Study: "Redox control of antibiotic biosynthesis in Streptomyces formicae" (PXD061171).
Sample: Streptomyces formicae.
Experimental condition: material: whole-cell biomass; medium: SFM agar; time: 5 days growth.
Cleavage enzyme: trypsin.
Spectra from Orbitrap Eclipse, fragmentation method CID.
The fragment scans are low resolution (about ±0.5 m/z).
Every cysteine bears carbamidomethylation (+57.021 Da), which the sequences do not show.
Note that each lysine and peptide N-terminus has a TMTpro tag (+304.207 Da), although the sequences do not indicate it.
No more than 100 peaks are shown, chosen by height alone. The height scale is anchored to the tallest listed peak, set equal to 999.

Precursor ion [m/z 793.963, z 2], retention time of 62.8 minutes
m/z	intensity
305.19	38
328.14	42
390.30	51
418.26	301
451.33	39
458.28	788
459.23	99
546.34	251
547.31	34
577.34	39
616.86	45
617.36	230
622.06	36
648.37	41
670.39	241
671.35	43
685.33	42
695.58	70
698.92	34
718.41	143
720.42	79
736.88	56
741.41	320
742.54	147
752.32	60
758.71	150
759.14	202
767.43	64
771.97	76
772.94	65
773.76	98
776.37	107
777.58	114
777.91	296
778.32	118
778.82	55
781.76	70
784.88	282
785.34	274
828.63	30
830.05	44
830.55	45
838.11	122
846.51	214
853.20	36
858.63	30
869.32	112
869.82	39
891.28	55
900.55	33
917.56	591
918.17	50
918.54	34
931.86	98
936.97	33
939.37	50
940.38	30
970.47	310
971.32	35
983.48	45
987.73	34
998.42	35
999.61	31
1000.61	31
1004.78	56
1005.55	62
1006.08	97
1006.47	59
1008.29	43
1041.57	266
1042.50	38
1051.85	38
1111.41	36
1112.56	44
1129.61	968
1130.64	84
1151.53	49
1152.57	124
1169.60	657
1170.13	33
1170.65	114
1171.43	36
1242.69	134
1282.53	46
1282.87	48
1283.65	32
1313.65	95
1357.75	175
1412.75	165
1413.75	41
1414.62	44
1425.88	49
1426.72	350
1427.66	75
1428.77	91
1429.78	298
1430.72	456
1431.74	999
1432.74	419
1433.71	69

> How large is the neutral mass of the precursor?
Neutral mass: 1585.911 Da; formula: (m/z − 1.00728) × 2.

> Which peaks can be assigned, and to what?
328.14,y3-NH3
390.30,a1
418.26,b1
458.28,y4
459.23,y4 isotope
546.34,b2
547.31,b2 isotope
617.36,b3
670.39,y6
671.35,y6 isotope
718.41,b4
741.41,y7
742.54,y7 isotope
784.88,parent-H2O++
846.51,b5
869.32,y8
900.55,b6-NH3
917.56,b6
970.47,y9
971.32,y9 isotope
1041.57,y10
1042.50,y10 isotope
1112.56,b8-NH3
1129.61,b8
1130.64,b8 isotope
1151.53,y11-H2O
1152.57,y11-NH3
1169.60,y11
1242.69,b9
1313.65,b10
1412.75,b11
1413.75,b11 isotope

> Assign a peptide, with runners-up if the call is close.
LQATQAPDLAVR - near certain, 99%

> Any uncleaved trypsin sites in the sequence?
No, none.